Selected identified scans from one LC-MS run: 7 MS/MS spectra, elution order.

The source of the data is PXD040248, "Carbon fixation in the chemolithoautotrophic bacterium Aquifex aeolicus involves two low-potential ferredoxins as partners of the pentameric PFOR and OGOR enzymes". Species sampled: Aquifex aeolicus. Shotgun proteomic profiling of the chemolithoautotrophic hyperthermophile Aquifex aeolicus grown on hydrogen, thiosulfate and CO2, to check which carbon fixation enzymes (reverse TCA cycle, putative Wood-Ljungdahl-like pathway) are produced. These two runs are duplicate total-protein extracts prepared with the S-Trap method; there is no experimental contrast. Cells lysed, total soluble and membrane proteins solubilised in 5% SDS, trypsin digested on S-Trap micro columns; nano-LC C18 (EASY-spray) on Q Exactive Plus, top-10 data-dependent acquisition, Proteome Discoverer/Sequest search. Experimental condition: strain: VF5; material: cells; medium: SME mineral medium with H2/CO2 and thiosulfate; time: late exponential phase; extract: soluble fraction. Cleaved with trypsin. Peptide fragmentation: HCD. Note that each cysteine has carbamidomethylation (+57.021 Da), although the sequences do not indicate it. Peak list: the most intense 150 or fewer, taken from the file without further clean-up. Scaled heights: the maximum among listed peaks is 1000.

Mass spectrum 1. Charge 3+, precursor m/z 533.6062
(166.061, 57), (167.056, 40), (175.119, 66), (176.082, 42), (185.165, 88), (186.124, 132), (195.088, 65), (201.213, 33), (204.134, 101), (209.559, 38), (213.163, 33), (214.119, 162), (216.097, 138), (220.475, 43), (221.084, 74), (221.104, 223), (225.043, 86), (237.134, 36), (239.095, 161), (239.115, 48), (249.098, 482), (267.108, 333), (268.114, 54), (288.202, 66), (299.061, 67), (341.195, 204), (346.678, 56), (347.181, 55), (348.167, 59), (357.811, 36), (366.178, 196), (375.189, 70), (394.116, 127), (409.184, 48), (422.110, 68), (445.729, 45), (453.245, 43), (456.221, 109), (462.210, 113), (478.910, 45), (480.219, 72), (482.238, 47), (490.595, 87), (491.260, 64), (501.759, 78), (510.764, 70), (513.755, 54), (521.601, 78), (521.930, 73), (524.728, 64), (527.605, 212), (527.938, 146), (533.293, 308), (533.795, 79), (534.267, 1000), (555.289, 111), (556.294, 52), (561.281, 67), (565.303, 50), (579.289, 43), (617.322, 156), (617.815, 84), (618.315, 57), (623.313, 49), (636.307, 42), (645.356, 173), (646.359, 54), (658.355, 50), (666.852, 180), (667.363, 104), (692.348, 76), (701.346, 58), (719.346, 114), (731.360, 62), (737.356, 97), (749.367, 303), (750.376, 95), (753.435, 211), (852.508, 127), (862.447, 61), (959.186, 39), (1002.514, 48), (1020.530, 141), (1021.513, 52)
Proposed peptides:
* EHVNVGTIGHVDHGK (99%)
Matched peaks: 186.124 (y2-H2O); 195.088 (internal-GH); 204.134 (y2); 214.119 (internal-VN); 237.134 (internal-HV); 239.115 (a2); 249.098 (b2-H2O); 267.108 (b2); 268.114 (b2 M+1); 341.195 (y3); 346.678 (y6^2+); 348.167 (b3-H2O); 366.178 (b3); 375.189 (y7^2+); 409.184 (internal-GHVD); 456.221 (y4); 462.210 (b4-H2O); 480.219 (b4); 490.595 (y14^3+); 501.759 (y10-H2O^2+); 510.764 (y10^2+); 513.755 (b10-H2O^2+); 527.605 (p-H2O^3+); 527.938 (p-H2O^3+ M+1); 555.289 (y5); 556.294 (y5 M+1); 561.281 (b5-H2O); 579.289 (b5); 617.322 (y12^2+); 636.307 (b6); 666.852 (y13^2+); 692.348 (y6); 719.346 (b7-H2O); 731.360 (y7-H2O); 737.356 (b7); 749.367 (y7); 750.376 (y7 M+1); 862.447 (y8); 1002.514 (y10-H2O); 1020.530 (y10)

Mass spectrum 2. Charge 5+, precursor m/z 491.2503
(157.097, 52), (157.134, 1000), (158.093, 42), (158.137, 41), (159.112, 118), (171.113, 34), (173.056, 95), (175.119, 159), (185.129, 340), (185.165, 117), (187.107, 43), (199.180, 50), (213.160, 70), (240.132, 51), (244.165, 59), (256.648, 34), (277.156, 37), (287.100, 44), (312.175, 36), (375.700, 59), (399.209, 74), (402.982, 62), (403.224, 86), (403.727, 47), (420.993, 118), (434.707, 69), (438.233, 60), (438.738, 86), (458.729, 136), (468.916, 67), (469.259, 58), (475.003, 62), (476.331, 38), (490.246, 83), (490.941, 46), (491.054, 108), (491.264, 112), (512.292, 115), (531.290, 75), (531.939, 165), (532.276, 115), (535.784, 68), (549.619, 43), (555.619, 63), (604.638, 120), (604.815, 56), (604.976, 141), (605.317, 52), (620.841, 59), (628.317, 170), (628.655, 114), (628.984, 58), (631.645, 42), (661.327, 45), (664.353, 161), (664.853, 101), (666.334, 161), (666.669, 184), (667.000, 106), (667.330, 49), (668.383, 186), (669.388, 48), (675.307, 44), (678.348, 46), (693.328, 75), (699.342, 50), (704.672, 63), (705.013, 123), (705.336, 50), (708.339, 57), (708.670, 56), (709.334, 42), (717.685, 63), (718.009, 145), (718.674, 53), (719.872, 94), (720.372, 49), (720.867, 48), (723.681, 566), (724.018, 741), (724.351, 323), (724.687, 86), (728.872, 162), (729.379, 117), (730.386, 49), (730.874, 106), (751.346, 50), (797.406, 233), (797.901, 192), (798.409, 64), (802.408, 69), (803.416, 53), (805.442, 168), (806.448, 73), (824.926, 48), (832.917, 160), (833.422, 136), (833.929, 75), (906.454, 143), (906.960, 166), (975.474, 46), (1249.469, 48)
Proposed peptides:
* AIVGDNAFAHESGIHQHGVLSHR (99%)
Matched peaks: 157.097 (internal-VG); 157.134 (a2); 158.093 (y1-NH3); 158.137 (a2 M+1); 171.113 (internal-GI); 173.056 (internal-GD); 175.119 (y1); 185.129 (b2); 185.165 (internal-IV-CO); 213.160 (internal-IV); 256.648 (y4^2+); 287.100 (internal-GDN); 312.175 (y2); 399.209 (y3); 403.224 (y7^2+); 403.727 (y7^2+ M+1); 438.233 (b5-H2O); 512.292 (y4); 531.939 (y14^3+); 532.276 (y14^3+ M+1); 535.784 (y9^2+); 555.619 (y15^3+); 604.638 (y16^3+); 604.976 (y16^3+ M+1); 620.841 (y11^2+); 628.317 (y17^3+); 628.655 (y17^3+ M+1); 628.984 (y17^3+ M+2); 664.353 (y12^2+); 664.853 (y12^2+ M+1); 666.334 (y18^3+); 666.669 (y18^3+ M+1); 667.000 (y18^3+ M+2); 667.330 (y18^3+ M+3); 668.383 (y6); 669.388 (y6 M+1); 704.672 (y19^3+); 705.013 (y19^3+ M+1); 719.872 (y13-H2O^2+); 720.372 (y13-H2O^2+ M+1); 720.867 (y13-H2O^2+ M+2); 723.681 (y20^3+); 724.018 (y20^3+ M+1); 724.351 (y20^3+ M+2); 724.687 (y20^3+ M+3); 728.872 (y13^2+); 729.379 (y13^2+ M+1); 797.406 (y14^2+); 797.901 (y14^2+ M+1); 798.409 (y14^2+ M+2); 805.442 (y7); 806.448 (y7 M+1); 832.917 (y15^2+); 833.422 (y15^2+ M+1); 833.929 (y15^2+ M+2); 906.454 (y16^2+); 906.960 (y16^2+ M+1)

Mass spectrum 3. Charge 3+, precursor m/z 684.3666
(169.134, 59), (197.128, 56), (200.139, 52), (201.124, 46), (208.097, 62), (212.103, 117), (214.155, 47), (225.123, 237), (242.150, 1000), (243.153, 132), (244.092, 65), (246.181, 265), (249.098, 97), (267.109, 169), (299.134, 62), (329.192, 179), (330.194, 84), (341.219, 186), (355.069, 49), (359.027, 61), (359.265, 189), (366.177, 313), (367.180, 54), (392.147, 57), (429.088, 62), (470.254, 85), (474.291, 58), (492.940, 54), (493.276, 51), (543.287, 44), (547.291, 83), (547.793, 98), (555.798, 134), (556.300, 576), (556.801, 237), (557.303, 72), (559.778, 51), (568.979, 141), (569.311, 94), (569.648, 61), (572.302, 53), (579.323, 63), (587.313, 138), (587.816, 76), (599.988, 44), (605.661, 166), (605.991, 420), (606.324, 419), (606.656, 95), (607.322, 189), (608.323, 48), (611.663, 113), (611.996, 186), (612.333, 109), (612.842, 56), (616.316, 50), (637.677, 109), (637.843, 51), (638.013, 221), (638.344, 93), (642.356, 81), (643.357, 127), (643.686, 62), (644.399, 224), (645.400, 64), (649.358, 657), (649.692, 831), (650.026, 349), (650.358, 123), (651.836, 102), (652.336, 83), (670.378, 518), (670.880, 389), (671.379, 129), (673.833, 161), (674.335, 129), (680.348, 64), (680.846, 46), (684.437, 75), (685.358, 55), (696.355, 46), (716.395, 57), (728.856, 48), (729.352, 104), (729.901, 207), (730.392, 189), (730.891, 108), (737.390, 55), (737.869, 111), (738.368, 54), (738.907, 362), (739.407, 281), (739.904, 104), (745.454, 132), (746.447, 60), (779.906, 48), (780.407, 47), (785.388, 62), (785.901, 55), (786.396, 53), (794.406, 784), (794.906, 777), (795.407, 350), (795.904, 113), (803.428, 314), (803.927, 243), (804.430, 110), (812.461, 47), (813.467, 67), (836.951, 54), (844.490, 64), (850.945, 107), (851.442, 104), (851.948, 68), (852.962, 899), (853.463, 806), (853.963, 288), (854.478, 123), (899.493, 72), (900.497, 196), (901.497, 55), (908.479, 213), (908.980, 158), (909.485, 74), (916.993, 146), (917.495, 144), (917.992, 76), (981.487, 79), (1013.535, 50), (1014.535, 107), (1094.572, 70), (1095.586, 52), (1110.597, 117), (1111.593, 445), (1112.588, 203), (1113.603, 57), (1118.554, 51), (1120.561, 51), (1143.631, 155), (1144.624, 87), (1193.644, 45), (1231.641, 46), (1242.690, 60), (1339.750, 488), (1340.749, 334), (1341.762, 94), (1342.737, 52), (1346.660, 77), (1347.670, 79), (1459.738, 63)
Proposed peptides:
* IQVEHPVTEMVTNVDLVK (90%)
Matched peaks: 214.155 (a2); 225.123 (b2-NH3); 242.150 (b2); 243.153 (b2 M+1); 246.181 (y2); 341.219 (b3); 359.265 (y3); 366.177 (internal-VEH); 367.180 (internal-VEH M+1); 470.254 (b4); 474.291 (y4); 616.316 (y11-NH3^2+); 670.378 (y6-NH3); 671.379 (y6-NH3 M+1); 673.833 (b12-H2O^2+); 674.335 (b12-H2O^2+ M+1); 803.428 (b7); 804.430 (b7 M+1); 1231.641 (y11-NH3); 1346.660 (b12-H2O); 1347.670 (b12-NH3)
Probable co-eluting peptide: AAIPNSGIVVDGPR (2+), giving 329.192 (y3); 543.287 (y5); 642.356 (y6); 812.461 (y8); 899.493 (y9); 1013.535 (y10); 1110.597 (y11)

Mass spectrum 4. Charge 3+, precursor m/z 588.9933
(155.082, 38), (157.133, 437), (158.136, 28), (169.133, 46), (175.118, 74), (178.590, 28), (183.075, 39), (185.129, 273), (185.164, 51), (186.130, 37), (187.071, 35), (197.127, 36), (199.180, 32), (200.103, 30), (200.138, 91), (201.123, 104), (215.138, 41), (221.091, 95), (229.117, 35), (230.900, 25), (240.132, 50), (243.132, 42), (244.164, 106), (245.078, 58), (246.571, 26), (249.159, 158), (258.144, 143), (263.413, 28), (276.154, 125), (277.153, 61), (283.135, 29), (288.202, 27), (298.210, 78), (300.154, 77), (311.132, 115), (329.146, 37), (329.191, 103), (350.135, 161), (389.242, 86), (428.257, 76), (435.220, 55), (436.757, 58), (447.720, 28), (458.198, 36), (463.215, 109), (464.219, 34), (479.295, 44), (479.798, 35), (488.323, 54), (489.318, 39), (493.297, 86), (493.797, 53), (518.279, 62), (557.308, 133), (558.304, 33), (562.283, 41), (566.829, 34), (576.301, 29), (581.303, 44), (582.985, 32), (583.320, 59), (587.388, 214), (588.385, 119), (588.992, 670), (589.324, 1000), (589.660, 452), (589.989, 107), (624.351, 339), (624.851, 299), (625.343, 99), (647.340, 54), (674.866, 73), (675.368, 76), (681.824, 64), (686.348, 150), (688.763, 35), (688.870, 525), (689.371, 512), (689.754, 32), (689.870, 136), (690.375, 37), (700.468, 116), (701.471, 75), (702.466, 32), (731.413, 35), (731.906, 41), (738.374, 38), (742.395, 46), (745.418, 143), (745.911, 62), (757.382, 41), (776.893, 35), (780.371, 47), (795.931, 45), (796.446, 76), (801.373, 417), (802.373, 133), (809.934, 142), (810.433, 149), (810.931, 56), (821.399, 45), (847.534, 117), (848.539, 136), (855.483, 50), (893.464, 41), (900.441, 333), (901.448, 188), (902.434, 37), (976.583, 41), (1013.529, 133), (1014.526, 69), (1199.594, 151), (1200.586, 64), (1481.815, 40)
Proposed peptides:
* RRPYSVLLFDEIEK (99%)
Matched peaks: 258.144 (y2-H2O); 276.154 (y2); 389.242 (y3); 436.757 (b7^2+); 493.297 (b8^2+); 493.797 (b8^2+ M+1); 518.279 (y4); 566.829 (b9^2+); 582.985 (p-H2O^3+); 583.320 (p-NH3^3+); 588.992 (p^3+); 589.324 (p^3+ M+1); 589.660 (p^3+ M+2); 589.989 (p^3+ M+3); 624.351 (b10^2+); 624.851 (b10^2+ M+1); 688.870 (b11^2+); 689.371 (b11^2+ M+1); 689.870 (b11^2+ M+2); 690.375 (b11^2+ M+3); 742.395 (b6-NH3); 745.418 (b12^2+); 780.371 (y6); 795.931 (y13-H2O^2+); 809.934 (b13^2+); 810.433 (b13^2+ M+1); 810.931 (b13^2+ M+2); 855.483 (b7-NH3); 893.464 (y7)

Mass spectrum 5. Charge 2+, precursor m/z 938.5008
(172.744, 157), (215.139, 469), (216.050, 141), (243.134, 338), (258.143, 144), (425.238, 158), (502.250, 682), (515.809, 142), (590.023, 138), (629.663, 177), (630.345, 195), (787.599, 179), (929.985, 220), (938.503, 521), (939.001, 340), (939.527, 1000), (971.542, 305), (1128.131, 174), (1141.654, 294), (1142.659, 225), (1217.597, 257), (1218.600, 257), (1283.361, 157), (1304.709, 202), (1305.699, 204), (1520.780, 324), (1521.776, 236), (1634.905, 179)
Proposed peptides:
* EILSEYGIEVLKPEEK (90%)
Matched peaks: 215.139 (a2); 243.134 (b2); 258.143 (y2-H2O); 425.238 (b4-H2O); 502.250 (y4); 630.345 (y5); 929.985 (p-NH3^2+); 938.503 (p^2+); 939.001 (p^2+ M+1); 971.542 (y8); 1141.654 (y10); 1142.659 (y10 M+1); 1304.709 (y11); 1520.780 (y13); 1521.776 (y13 M+1)

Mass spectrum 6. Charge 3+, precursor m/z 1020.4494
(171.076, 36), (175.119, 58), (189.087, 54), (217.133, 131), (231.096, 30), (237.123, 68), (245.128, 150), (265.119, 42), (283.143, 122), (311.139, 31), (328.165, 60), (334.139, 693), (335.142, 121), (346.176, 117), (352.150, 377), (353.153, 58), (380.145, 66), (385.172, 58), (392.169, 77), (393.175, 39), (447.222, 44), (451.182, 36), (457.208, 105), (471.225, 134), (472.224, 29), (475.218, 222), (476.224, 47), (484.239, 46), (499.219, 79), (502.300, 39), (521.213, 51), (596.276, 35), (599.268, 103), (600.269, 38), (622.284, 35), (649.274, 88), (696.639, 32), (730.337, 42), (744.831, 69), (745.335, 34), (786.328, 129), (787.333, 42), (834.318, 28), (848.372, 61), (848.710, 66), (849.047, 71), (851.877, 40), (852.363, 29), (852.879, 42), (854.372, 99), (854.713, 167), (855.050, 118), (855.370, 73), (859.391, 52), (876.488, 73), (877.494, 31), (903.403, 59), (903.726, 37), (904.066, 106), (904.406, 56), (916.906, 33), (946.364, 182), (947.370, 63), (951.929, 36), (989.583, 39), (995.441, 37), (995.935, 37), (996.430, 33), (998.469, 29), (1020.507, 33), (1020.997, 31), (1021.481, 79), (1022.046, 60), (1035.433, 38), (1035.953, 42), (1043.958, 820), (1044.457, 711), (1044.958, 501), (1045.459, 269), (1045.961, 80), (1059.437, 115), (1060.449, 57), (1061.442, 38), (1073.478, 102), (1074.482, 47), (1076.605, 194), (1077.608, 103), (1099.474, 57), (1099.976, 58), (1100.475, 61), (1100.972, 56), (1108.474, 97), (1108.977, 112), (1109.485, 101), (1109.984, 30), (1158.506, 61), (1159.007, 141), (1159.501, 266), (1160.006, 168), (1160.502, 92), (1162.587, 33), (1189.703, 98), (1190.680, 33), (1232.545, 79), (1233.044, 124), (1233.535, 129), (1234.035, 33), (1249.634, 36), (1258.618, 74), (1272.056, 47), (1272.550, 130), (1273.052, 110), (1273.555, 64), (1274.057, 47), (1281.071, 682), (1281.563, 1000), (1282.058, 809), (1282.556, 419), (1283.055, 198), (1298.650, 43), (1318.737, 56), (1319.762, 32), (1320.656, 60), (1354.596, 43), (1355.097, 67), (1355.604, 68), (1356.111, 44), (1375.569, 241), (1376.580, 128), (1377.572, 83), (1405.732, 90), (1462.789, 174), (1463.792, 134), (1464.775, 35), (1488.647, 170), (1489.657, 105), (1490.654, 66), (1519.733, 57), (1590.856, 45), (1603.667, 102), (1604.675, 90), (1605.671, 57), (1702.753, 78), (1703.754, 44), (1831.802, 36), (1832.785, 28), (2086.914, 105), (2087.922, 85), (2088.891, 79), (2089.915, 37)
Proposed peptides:
* TSYFPFTEPSAEVDIGCVICHQEGCR (99%)
Matched peaks: 171.076 (b2-H2O); 175.119 (y1); 189.087 (b2); 217.133 (internal-FP-CO); 231.096 (internal-TE); 245.128 (internal-FP); 283.143 (internal-YF-CO); 311.139 (internal-YF); 328.165 (internal-PFT-H2O); 334.139 (b3-H2O); 335.142 (b3-H2O M+1); 346.176 (internal-PFT); 352.150 (b3); 353.153 (b3 M+1); 385.172 (internal-EPSA); 392.169 (y3); 393.175 (y3 M+1); 471.225 (a4); 472.224 (a4 M+1); 475.218 (internal-PFTE); 476.224 (internal-PFTE M+1); 484.239 (internal-PSAEV); 499.219 (b4); 521.213 (y4); 596.276 (b5); 599.268 (internal-PSAEVD); 600.269 (internal-PSAEVD M+1); 649.274 (y5); 744.831 (y12^2+); 745.335 (y12^2+ M+1); 786.328 (y6); 787.333 (y6 M+1); 851.877 (y14^2+); 903.403 (y23^3+); 946.364 (y7); 947.370 (y7 M+1); 951.929 (y16^2+); 995.441 (y17^2+); 995.935 (y17^2+ M+1); 996.430 (y17^2+ M+2); 1035.433 (y18-NH3^2+); 1043.958 (y18^2+); 1044.457 (y18^2+ M+1); 1044.958 (y18^2+ M+2); 1045.459 (y18^2+ M+3); 1059.437 (y8); 1060.449 (y8 M+1); 1099.474 (y19-H2O^2+); 1099.976 (y19-H2O^2+ M+1); 1100.475 (y19-H2O^2+ M+2); 1100.972 (y19-H2O^2+ M+3); 1108.474 (y19^2+); 1108.977 (y19^2+ M+1); 1109.485 (y19^2+ M+2); 1109.984 (y19^2+ M+3); 1158.506 (y9); 1159.007 (y20^2+); 1159.501 (y20^2+ M+1); 1160.006 (y20^2+ M+2); 1160.502 (y20^2+ M+3); 1232.545 (y21^2+); 1233.044 (y21^2+ M+1); 1272.056 (y22-H2O^2+); 1272.550 (y22-NH3^2+); 1273.052 (y22-NH3^2+ M+1); 1273.555 (y22-NH3^2+ M+2); 1274.057 (y22-NH3^2+ M+3); 1281.071 (y22^2+); 1281.563 (y22^2+ M+1); 1282.058 (y22^2+ M+2); 1282.556 (y22^2+ M+3); 1354.596 (y23^2+); 1355.097 (y23^2+ M+1); 1355.604 (y23^2+ M+2); 1356.111 (y23^2+ M+3); 1375.569 (y11); 1376.580 (y11 M+1); 1377.572 (y11 M+2); 1488.647 (y12); 1489.657 (y12 M+1); 1490.654 (y12 M+2); 1603.667 (y13); 1604.675 (y13 M+1); 1605.671 (y13 M+2); 1702.753 (y14); 1703.754 (y14 M+1); 1831.802 (y15); 2086.914 (y18); 2087.922 (y18 M+1)
Probable co-eluting peptide: TYDAQGSEISINFIEVVR (2+), giving 265.119 (b2); 380.145 (b3); 451.182 (b4); 502.300 (y4); 876.488 (y7); 989.583 (y8); 1076.605 (y9); 1318.737 (y11); 1462.789 (y13); 1590.856 (y14)

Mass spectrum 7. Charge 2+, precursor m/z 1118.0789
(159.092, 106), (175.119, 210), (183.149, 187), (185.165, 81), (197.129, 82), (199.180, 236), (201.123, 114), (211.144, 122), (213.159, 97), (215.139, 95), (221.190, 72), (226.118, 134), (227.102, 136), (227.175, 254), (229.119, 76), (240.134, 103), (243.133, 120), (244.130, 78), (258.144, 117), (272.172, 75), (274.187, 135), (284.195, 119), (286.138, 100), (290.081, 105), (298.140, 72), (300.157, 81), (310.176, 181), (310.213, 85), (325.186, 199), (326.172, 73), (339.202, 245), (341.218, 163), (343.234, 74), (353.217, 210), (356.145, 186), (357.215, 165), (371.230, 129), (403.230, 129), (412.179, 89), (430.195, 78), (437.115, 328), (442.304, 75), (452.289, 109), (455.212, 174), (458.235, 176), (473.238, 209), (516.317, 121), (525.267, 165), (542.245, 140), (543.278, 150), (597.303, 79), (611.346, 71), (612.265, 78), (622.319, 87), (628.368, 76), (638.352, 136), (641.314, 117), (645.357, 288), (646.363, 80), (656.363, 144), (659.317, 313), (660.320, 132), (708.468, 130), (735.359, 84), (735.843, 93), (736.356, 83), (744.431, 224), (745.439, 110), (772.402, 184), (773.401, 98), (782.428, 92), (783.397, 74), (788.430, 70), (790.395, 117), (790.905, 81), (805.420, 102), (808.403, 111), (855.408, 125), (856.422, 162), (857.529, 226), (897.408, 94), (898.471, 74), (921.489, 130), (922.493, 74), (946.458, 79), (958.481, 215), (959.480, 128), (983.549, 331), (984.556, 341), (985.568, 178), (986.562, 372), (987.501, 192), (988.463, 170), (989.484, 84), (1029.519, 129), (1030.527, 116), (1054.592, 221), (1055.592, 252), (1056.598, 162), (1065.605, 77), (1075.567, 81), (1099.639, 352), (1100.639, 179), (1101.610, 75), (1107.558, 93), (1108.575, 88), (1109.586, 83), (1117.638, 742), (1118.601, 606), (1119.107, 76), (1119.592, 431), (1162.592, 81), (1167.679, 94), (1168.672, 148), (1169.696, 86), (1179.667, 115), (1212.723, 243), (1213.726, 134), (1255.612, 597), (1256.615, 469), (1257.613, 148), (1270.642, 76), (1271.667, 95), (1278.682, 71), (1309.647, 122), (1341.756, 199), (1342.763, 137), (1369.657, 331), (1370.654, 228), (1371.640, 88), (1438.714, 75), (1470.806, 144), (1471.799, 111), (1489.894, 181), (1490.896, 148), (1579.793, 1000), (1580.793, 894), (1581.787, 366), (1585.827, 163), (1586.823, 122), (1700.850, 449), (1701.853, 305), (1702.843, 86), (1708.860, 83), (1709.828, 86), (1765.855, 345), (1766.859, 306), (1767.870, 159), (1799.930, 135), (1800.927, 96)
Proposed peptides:
* ILGSVGEPINPEAWLWYYK (99%)
Matched peaks: 159.092 (immonium W); 199.180 (a2); 226.118 (internal-GSV-H2O); 227.175 (b2); 240.134 (internal-LGS-H2O); 244.130 (internal-GSV); 258.144 (internal-LGS); 284.195 (b3); 286.138 (internal-VGE); 298.140 (internal-PEA); 310.176 (y2); 325.186 (internal-PIN); 343.234 (a4); 353.217 (b4-H2O); 357.215 (internal-LGSV); 371.230 (b4); 452.289 (b5-H2O); 473.238 (y3); 597.303 (internal-PEAWL); 622.319 (internal-PINPEA); 628.368 (a7); 638.352 (b7-H2O); 656.363 (b7); 659.317 (y4); 660.320 (y4 M+1); 772.402 (y5); 773.401 (y5 M+1); 790.395 (y12^2+); 958.481 (y6); 959.480 (y6 M+1); 1029.519 (y7); 1030.527 (y7 M+1); 1255.612 (y9); 1256.615 (y9 M+1); 1257.613 (y9 M+2); 1369.657 (y10); 1370.654 (y10 M+1); 1579.793 (y12); 1580.793 (y12 M+1); 1581.787 (y12 M+2); 1765.855 (y14); 1766.859 (y14 M+1); 1767.870 (y14 M+2)